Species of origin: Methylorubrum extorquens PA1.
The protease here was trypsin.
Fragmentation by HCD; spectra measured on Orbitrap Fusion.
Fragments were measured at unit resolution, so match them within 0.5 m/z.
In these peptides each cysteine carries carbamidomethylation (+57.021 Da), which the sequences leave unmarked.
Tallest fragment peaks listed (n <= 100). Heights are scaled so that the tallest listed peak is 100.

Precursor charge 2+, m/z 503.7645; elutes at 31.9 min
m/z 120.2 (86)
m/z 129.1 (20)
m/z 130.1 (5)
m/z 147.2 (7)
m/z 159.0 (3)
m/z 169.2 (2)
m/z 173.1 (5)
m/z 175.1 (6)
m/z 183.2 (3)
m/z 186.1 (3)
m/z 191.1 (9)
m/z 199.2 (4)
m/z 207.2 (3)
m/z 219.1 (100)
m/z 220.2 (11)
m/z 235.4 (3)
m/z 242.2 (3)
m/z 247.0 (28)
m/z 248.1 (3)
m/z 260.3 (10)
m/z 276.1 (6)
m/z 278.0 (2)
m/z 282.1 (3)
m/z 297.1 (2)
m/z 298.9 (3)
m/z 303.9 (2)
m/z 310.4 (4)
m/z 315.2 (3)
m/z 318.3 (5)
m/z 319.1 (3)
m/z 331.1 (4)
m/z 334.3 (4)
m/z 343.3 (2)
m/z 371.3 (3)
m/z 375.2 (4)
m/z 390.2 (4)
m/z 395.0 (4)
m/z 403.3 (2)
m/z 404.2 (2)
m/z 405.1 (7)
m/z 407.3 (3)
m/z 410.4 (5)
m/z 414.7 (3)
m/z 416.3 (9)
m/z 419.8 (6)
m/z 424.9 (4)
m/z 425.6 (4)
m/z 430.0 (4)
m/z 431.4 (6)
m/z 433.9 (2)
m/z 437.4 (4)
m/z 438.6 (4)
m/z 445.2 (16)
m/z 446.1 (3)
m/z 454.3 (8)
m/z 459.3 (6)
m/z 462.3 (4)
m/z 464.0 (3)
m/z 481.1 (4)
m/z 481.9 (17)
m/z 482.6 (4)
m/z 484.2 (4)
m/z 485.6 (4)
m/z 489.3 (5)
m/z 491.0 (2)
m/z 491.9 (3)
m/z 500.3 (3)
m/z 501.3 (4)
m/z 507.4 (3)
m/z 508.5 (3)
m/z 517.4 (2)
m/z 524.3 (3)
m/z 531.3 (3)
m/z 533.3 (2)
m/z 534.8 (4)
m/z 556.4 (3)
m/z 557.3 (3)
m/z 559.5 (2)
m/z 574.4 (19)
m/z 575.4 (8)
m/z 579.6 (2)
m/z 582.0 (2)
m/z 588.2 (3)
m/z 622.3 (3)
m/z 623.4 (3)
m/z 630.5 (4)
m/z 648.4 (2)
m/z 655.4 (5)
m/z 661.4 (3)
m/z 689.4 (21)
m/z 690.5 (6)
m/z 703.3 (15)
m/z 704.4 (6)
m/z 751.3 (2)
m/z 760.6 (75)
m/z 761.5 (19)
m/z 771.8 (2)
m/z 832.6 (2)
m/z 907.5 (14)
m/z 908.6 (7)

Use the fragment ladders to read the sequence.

The precursor's neutral mass is 1005.514 Da, given m/z 503.7645 and charge 2+.

Start at 19.018 (water plus a proton) and follow the y series from the C-terminus:
y1 147.2: +128.2 = K/Q
y2 260.3: +113.1 = L/I
y4 445.2: +184.9 = possibly A + N, or G + K/Q (order not shown)
y5 574.4: +129.2 = E
y6 689.4: +115.0 = D
y7 760.6: +71.2 = A
y8 907.5: +146.9 = F
Subtracting the last y ion from MH+: 99.0 = V

b ions, from the N-terminus, starting at a proton (1.007):
b2 247.0: +246.0 = possibly D + M, or F + V, or M(+15.99) + V (order not shown)
b3 318.3: +71.3 = A

Combined: VFADE[gap 184.9]L(K/Q). These steps give only the mass of each gap. Read L as L or I.

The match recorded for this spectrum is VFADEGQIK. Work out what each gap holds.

The gap of 184.9 is GQ, calculated 185.080.
The peptide's calculated mass is 1005.513 Da.

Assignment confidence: 99%
Labelled peaks:
a2: 219.1
Imm-F: 120.2
y7: 760.6
b2: 247.0
y6: 689.4
y1-H2O: 129.1
y5: 574.4
y7 isotope: 761.5
y4: 445.2
y8: 907.5
y2: 260.3
y5 isotope: 575.4
y1: 147.2
y8 isotope: 908.6
y6 isotope: 690.5
b3: 318.3
y5-H2O: 556.4
y4 isotope: 446.1